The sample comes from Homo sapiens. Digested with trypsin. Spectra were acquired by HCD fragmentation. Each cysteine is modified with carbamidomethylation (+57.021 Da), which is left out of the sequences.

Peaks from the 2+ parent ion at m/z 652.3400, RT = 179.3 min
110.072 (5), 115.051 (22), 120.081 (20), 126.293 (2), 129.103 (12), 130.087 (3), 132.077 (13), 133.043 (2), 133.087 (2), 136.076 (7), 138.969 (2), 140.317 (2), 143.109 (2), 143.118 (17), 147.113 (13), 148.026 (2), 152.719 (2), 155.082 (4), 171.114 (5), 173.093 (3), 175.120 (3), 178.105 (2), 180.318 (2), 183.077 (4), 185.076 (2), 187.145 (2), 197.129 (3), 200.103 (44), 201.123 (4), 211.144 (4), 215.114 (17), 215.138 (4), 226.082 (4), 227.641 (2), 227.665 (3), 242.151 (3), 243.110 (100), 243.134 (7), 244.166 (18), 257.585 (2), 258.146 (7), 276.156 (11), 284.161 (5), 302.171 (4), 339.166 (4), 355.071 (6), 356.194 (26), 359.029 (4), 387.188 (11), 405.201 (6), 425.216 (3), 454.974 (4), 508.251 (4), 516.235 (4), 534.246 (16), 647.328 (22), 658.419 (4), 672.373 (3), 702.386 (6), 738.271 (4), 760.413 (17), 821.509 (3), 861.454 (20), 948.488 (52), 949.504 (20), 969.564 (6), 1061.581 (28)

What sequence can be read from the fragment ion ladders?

Precursor m/z 652.3400, charge 2+, neutral mass 1302.665 Da.

y ladder as read from the C-terminus, with water plus a proton (19.018) as the base:
y1 147.113: +128.095 = K
y2 276.156: +129.043 = E
y3 405.201: +129.045 = E
y4 534.246: +129.045 = E
y5 647.328: +113.082 = L/I
y6 760.413: +113.085 = L/I
y7 861.454: +101.041 = T
y8 948.488: +87.034 = S
y9 1061.581: +113.093 = L/I
MH+ - last y ion: 242.09 = a gap consistent with N + Q

b series, read from the N-terminus, beginning at a proton (1.007):
b? 115.051: +114.044 = maybe N, or G + G
b? 243.110: +128.059 = Q
b? 356.194: +113.084 = L/I

Sequence with mass gaps: {114.044}QLSTLLEEEK. Read L as L or I.

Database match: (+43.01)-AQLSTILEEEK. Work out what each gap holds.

Gap 114.044 -> (+43.01)-A (114.043)
The whole peptide comes to 1302.667 Da, against 1302.665 measured.

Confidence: 99%
Fragment ions:
mz,ion
115.051,b1+
129.103,y1-H2O+
130.087,y1-NH3+
147.113,y1+
187.145,int(TI-CO)
197.129,int(TI-H2O)
201.123,int(LS)
215.114,a2+
215.138,int(TI)
226.082,b2-NH3+
242.151,int(QL)
243.110,b2+
243.134,int(LE)
258.146,y2-H2O+
276.156,y2+
284.161,int(LST-H2O)
302.171,int(LST)
339.166,b3-NH3+
356.194,b3+
387.188,y3-H2O+
405.201,y3+
425.216,b4-H2O+
516.235,y4-H2O+
534.246,y4+
647.328,y5+
760.413,y6+
861.454,y7+
948.488,y8+
1061.581,y9+